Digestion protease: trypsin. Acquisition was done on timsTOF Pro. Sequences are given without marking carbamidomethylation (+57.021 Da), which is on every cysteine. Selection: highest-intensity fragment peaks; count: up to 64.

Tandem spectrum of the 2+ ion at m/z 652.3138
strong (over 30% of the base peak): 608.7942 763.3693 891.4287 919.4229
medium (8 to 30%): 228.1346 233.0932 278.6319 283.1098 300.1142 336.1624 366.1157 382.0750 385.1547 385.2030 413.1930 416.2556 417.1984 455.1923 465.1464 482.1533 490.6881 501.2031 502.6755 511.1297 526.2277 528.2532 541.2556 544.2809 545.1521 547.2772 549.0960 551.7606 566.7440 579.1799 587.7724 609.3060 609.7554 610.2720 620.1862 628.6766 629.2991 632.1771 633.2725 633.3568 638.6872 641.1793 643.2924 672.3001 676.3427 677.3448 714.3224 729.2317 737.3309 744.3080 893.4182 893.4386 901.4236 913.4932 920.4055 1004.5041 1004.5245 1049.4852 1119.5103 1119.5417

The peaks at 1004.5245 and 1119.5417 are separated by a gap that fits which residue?
Difference 115.0172, in line with aspartate (D) (residue mass 115.0269).

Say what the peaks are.
416.26 [y3]; 676.34 [y5]; 763.37 [y6]; 891.43 [y7]; 1004.52 [y8]; 1119.54 [y9]; 608.79 [y10++]; 300.11 [b3]; 413.19 [b4]; 541.26 [b5]; 551.76 [y9-NH3++]; 610.27 [b6-H2O]; 385.20 [a4]; 672.30 [internal-PDLQSM]

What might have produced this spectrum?
1) SPDLQSMEQIR (99%)

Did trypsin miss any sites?
There are none.